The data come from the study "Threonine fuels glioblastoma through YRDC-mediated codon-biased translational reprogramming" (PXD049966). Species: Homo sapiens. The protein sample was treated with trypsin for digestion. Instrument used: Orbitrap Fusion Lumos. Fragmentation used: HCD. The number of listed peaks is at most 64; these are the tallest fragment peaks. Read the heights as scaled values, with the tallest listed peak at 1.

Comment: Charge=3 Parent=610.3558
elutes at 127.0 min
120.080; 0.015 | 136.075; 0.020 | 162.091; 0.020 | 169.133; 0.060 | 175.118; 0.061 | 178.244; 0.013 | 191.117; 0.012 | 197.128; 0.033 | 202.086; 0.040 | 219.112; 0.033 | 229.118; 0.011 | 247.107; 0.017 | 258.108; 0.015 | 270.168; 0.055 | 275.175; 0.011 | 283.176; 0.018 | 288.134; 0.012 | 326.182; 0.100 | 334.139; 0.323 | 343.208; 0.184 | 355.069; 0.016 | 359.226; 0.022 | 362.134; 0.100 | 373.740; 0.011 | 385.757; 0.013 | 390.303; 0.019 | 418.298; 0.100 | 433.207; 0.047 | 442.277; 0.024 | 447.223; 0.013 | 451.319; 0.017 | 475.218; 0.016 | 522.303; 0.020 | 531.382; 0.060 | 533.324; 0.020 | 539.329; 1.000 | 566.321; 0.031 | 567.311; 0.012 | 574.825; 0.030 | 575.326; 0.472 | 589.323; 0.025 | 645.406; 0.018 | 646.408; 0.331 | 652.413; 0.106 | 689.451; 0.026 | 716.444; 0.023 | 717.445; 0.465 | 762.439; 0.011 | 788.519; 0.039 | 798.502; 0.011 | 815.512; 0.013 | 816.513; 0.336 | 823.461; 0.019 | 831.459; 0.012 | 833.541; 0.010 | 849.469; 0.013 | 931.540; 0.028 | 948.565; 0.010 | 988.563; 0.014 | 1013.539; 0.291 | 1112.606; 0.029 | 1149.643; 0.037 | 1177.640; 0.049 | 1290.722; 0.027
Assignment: (+304.21)-LLDAVDT(-18.01)YIPVPAR
Reliability: high
Monoisotopic mass: 1828.0419 Da
Mass error: +2.0 ppm
Bonds covered: 11 of 13
From protein: Elongation factor Tu, mitochondrial (TUFM, P49411)
Location: 242-255
Taxon: Homo sapiens
Observed mass: 1828.046 Da
Residues whose order the peaks leave open: T7-Y8, P12-A13
Peak assignments:
m/z 136.075: Imm-Y
m/z 169.133: internal PV-CO
m/z 175.118: y(1)
m/z 197.128: internal PV
m/z 219.112: internal T(-18.01)Y-CO
m/z 229.118: internal LD
m/z 247.107: internal T(-18.01)Y
m/z 270.168: y(5)++
m/z 326.182: y(3)-NH3
m/z 343.208: y(3)
m/z 362.134: internal DT(-18.01)Y
m/z 390.303: a(1)
m/z 418.298: b(1)
m/z 442.277: y(4)
m/z 475.218: internal DT(-18.01)YI
m/z 522.303: y(5)-NH3
m/z 531.382: b(2)
m/z 539.329: y(5)
m/z 646.408: b(3)
m/z 652.413: y(6)
m/z 689.451: a(4)
m/z 717.445: b(4)
m/z 788.519: a(5)
m/z 798.502: b(5)-H2O
m/z 816.513: b(5)
m/z 931.540: b(6)
m/z 1013.539: y(9)
m/z 1112.606: y(10)
m/z 1149.643: a(8)
m/z 1177.640: b(8)
m/z 1290.722: b(9)